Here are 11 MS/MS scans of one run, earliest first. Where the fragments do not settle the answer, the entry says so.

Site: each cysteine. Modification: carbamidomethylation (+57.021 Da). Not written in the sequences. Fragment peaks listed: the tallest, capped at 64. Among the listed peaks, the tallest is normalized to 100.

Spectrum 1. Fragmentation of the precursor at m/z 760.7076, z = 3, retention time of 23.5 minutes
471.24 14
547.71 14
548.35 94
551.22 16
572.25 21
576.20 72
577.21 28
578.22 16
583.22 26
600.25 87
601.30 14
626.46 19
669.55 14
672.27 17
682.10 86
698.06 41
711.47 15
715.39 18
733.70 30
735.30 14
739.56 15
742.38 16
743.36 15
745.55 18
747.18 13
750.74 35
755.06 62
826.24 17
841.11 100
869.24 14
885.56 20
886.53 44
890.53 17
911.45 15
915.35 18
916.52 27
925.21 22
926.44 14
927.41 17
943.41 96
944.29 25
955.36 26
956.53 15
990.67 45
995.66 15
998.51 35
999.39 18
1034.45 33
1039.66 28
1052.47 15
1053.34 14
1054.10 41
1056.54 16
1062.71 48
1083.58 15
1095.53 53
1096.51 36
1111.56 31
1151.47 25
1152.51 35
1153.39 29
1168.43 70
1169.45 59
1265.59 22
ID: RGSP(ox)GEAGSAGPAGPP(ox)GLRGSP(ox)GSR (65%)
Peak identities: y6 (576.20) | y14^2+ (669.55) | y15^2+ (698.06) | y16^2+ (733.70) | y19^2+ (841.11) | y22^2+ (990.67) | y23^2+ (1034.45) | y24^2+ (1062.71) | b5 (471.24) | b6 (600.25) | b10 (886.53) | b11 (943.41) | b13 (1111.56) | b14 (1168.43) | b15 (1265.59) | y7-17 (715.39) | b6-17 (583.22) | parent-18^3+ (755.06) | y6 13C (577.21) | b6 13C (601.30) | b11 13C (944.29)

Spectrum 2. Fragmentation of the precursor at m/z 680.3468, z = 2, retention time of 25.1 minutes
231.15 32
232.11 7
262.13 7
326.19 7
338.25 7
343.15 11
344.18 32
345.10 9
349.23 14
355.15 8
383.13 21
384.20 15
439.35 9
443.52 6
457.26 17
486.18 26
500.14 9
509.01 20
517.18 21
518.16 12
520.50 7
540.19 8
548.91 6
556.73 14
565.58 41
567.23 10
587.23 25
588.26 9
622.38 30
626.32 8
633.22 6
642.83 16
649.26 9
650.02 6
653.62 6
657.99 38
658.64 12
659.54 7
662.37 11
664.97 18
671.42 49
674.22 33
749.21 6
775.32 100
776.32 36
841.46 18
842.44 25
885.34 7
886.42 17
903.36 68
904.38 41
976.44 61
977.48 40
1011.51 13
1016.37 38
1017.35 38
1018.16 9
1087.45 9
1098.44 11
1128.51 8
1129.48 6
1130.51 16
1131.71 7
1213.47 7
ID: TQ(deam)ILQTSTHSSR (98%)
Peak identities: y2 (262.13) | y3 (349.23) | y4 (486.18) | y5 (587.23) | y6 (674.22) | y7 (775.32) | y8 (903.36) | y9 (1016.37) | y9^2+ (509.01) | y10^2+ (565.58) | b2 (231.15) | b3 (344.18) | b4 (457.26) | b9 (1011.51) | b10 (1098.44) | y8-18 (885.34) | y8-17 (886.42) | b3-18 (326.19) | b4-18 (439.35) | b5-18 (567.23) | parent-18^2+ (671.42) | y5 13C (588.26) | y7 13C (776.32) | y8 13C (904.38)

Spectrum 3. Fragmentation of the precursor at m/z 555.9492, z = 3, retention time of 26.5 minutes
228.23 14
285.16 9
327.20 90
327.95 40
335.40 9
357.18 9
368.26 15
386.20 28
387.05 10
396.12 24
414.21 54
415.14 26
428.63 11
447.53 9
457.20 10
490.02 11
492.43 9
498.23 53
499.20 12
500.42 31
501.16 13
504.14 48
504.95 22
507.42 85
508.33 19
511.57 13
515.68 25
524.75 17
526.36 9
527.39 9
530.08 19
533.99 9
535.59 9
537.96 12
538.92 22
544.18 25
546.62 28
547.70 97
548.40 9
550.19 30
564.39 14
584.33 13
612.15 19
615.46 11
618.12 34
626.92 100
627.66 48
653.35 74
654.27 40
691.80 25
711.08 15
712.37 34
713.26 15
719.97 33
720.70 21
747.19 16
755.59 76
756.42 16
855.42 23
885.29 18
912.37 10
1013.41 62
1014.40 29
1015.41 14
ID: GVAGEP(ox)GRDGTPGGPGIR (60%)
Peak identities: y7 (653.35) | y13^2+ (626.92) | y14^2+ (691.80) | y15^2+ (719.97) | y16^2+ (755.59) | y16^3+ (504.14) | b3 (228.23) | b4 (285.16) | b5 (414.21) | b9 (855.42) | b10 (912.37) | b11 (1013.41) | b11^2+ (507.42) | b5-18 (396.12) | y3-18 or y7^2+ (327.20) | b7 or b13^2+ (584.33) | parent-18^3+ (550.19) | y7 13C (654.27) | b11 13C (1014.40)

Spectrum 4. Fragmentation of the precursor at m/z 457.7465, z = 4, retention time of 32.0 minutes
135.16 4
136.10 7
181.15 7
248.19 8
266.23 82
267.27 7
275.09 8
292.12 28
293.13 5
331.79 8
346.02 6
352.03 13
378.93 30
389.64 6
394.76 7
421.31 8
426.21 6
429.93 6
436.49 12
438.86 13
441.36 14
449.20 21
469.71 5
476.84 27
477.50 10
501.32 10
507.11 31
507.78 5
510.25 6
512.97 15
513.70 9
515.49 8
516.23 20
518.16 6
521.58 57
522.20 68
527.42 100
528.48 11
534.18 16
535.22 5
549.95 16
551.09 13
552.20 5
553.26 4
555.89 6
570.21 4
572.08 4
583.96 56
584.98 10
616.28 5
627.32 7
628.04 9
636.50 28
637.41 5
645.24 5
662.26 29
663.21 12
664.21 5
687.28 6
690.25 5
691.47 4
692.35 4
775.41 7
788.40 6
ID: YQELQITAGK(+6)HGDDLK(+6) (99%)
Peak identities: y2 (266.23) | y6 (690.25) | y8^2+ (441.36) | y9^2+ (476.84) | y10^2+ (527.42) | y10^3+ (352.03) | y11^2+ (583.96) | b2 (292.12) | b3 (421.31) | b4 (534.18) | b5 (662.26) | b6 (775.41) | b14^3+ (521.58) | y2-18 (248.19) | b2-17 (275.09) | b4-18 (516.23) | b5-17 (645.24) | b5 13C (663.21)

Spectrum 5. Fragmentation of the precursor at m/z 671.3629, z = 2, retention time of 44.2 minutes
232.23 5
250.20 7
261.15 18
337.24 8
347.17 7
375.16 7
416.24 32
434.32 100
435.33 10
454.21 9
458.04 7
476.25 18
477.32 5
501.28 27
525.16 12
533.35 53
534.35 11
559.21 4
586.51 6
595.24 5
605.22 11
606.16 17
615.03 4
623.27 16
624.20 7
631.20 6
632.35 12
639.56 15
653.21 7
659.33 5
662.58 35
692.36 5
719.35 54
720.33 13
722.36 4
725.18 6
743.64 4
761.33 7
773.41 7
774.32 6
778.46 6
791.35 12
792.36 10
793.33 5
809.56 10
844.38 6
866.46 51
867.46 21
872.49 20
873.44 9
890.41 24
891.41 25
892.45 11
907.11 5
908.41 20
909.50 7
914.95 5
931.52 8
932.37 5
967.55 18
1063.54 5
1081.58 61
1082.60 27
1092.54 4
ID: IM(ox)NTFSVVPSPK(+6) (99%)
Peak identities: y2 (250.20) | y3 (337.24) | y4 (434.32) | y5 (533.35) | y6 (632.35) | y7 (719.35) | y8 (866.46) | y9 (967.55) | y10 (1081.58) | b2 (261.15) | b3 (375.16) | b4 (476.25) | b5 (623.27) | b8 (908.41) | b10 (1092.54) | y2-18 (232.23) | y4-18 (416.24) | y10-18 (1063.54) | b5-18 (605.22) | b5-17 (606.16) | b6-18 (692.36) | b7-18 (791.35) | b8-18 (890.41) | b8-17 (891.41) | a3 (347.17) | a5 (595.24) | parent-18^2+ (662.58) | y4 13C (435.33) | b4 13C (477.32) | y5 13C (534.35) | b5 13C (624.20) | y7 13C (720.33) | y8 13C (867.46) | b8-17 13C (892.45) | b8 13C (909.50) | y10 13C (1082.60)

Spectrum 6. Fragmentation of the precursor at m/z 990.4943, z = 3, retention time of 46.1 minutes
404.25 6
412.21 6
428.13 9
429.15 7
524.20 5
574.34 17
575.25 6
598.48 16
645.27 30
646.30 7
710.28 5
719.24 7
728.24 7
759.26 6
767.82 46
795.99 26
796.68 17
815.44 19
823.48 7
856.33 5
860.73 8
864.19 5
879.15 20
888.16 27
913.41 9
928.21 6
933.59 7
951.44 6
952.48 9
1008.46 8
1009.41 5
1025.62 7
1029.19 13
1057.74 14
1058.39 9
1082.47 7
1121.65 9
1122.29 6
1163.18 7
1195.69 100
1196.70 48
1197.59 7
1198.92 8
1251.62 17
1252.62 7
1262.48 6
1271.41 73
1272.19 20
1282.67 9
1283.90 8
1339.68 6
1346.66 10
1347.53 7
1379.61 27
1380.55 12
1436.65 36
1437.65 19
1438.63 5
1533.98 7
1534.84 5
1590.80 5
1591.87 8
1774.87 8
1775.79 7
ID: GDAGQP(ox)GEKGPP(ox)GAQGPPGSP(ox)GPLGIAGLTGAR (65%) / GDAGQP(ox)GEKGP(ox)PGAQGPPGSP(ox)GPLGIAGLTGAR (10%)
Same sequence; the site is what is uncertain.
Peak identities under the best match: y4 (404.25) | y6 (574.34) | y7 (645.27) | y9 (815.44) | y11 (1025.62) | y13 (1195.69) | y13^2+ (598.48) | y14 (1282.67) | y15 (1339.68) | y17 (1533.98) | y18 (1590.80) | y18^2+ (795.99) | y23^2+ (1029.19) | y24^2+ (1057.74) | y25^2+ (1121.65) | y28^2+ (1271.41) | b8 (728.24) | b9 (856.33) | b10 (913.41) | b14 (1251.62) | b15 (1379.61) | b16 (1436.65) | b20 (1774.87) | b20^2+ (888.16) | b26^2+ (1163.18) | b5-17 (412.21) | b6-18 (524.20) | b20-18^2+ (879.15) | b17^2+ or y17^2+ (767.82) | y6 13C (575.25) | y7 13C (646.30) | y13 13C (1196.70) | b14 13C (1252.62) | b15 13C (1380.55) | b16 13C (1437.65) | y17 13C (1534.84) | b20 13C (1775.79)

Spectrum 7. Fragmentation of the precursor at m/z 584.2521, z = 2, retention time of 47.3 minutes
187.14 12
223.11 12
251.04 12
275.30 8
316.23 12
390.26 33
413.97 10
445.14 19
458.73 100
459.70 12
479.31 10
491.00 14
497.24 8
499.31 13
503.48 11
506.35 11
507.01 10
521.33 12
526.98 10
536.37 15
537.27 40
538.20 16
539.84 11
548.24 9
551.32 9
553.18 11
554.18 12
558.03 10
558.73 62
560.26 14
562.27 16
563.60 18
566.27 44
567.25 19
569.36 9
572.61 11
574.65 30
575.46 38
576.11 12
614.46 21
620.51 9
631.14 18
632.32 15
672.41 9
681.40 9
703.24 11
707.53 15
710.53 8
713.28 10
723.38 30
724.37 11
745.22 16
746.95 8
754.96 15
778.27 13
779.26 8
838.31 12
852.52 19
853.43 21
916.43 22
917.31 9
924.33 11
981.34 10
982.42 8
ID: DAEEWFN(deam)QK (55%) / DAEEWFNQ(deam)K (40%)
Same sequence; the site is what is uncertain.
Peak identities under the best match: y2 (275.30) | y3 (390.26) | y4 (537.27) | y5 (723.38) | y6 (852.52) | y7 (981.34) | y8^2+ (526.98) | b2 (187.14) | b3 (316.23) | b4 (445.14) | b6 (778.27) | parent-18^2+ (575.46) | y4 13C (538.20) | y5 13C (724.37) | b6 13C (779.26)

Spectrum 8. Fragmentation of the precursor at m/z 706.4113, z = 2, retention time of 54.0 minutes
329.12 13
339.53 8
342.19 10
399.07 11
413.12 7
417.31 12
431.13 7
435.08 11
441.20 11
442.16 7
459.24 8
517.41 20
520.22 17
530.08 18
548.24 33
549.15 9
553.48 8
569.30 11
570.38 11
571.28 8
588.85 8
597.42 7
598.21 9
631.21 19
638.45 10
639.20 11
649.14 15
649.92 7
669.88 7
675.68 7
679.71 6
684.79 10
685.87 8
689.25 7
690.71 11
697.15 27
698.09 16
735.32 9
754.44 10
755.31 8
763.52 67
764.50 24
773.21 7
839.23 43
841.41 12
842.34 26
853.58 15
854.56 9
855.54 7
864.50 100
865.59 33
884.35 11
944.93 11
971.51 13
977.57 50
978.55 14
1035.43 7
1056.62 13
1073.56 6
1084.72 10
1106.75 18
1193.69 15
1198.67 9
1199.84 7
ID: FASEITPITISVK(+6) (99%)
Peak identities: y5 (553.48) | y7 (763.52) | y8 (864.50) | y9 (977.57) | y10 (1106.75) | y11 (1193.69) | y11^2+ (597.42) | b4 (435.08) | b5 (548.24) | b10 (1073.56) | b6-18 (631.21) | b8-18 (841.41) | a5 (520.22) | b5 13C (549.15) | y7 13C (764.50) | y8 13C (865.59) | y9 13C (978.55)

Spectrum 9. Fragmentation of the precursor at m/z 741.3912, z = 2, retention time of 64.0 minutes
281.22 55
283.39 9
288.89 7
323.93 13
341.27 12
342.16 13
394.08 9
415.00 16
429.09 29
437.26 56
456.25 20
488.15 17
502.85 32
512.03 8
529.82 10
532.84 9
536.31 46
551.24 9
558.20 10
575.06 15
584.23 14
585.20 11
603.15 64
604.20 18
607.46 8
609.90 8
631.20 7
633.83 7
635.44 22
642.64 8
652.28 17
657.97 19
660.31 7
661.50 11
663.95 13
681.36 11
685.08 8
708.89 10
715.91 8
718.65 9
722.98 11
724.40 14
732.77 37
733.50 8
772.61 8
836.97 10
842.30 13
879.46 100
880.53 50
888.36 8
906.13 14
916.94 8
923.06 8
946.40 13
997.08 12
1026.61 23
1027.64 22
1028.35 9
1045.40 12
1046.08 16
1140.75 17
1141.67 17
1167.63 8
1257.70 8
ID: DPENFPFVVLGNK(+6) (99%)
Peak identities: y4 (437.26) | y5 (536.31) | y6 (635.44) | y8 (879.46) | y9 (1026.61) | y10 (1140.75) | b3 (342.16) | b4 (456.25) | b5 (603.15) | b8 (946.40) | b9 (1045.40) | b3-18 or y3 (323.93) | parent-18^2+ (732.77) | b5 13C (604.20) | y8 13C (880.53)

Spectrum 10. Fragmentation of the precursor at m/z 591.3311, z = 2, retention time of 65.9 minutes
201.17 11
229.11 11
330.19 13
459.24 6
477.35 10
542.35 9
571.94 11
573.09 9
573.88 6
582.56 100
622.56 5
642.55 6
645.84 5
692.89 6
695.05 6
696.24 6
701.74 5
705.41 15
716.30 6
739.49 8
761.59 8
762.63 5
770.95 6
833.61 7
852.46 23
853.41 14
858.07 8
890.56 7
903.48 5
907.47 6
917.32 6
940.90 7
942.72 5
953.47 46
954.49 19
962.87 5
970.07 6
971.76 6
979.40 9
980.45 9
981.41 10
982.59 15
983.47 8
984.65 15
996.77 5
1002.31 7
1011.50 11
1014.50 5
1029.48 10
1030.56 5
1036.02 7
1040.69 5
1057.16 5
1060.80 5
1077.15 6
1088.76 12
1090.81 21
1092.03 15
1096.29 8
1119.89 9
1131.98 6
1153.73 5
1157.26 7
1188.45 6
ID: DLTFYYLIK(+6) (99%)
Peak identities: y4 (542.35) | y5 (705.41) | y6 (852.46) | y7 (953.47) | b2 (229.11) | b3 (330.19) | b8 (1029.48) | b4-18 (459.24) | b8-18 (1011.50) | a2 (201.17) | y7^2+ or b4 (477.35) | parent-18^2+ (582.56) | y6 13C (853.41) | y7 13C (954.49) | b8 13C (1030.56)

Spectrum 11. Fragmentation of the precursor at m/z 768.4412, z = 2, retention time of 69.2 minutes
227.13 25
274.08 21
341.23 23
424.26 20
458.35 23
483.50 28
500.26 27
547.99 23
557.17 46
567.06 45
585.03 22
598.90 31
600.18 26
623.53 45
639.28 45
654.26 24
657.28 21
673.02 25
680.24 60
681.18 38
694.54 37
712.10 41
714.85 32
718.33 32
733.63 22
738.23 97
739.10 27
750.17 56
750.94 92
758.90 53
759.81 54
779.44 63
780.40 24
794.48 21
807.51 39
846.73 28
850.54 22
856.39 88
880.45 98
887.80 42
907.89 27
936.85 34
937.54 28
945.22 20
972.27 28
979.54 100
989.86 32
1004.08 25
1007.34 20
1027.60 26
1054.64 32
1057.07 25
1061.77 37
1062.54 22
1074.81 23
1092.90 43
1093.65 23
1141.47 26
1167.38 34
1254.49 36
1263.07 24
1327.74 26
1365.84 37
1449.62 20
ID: WSGLLVTVGEVLEK(+6) (99%)
Peak identities: y5 (623.53) | y6 (680.24) | y7 (779.44) | y8 (880.45) | y9 (979.54) | y10 (1092.90) | b2 (274.08) | b5 (557.17) | b8 (856.39) | b11 (1141.47) | b12 (1254.49) | parent-18^2+ (759.81) | y7 13C (780.40)

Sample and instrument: Origin (species): Mus musculus. Conditions of this sample: treatment: pulsed SILAC heavy lysine diet. Proteins were cut into peptides with trypsin. How were the ions fragmented? By CID. Fragment masses are of low resolution, good to about 0.5 m/z.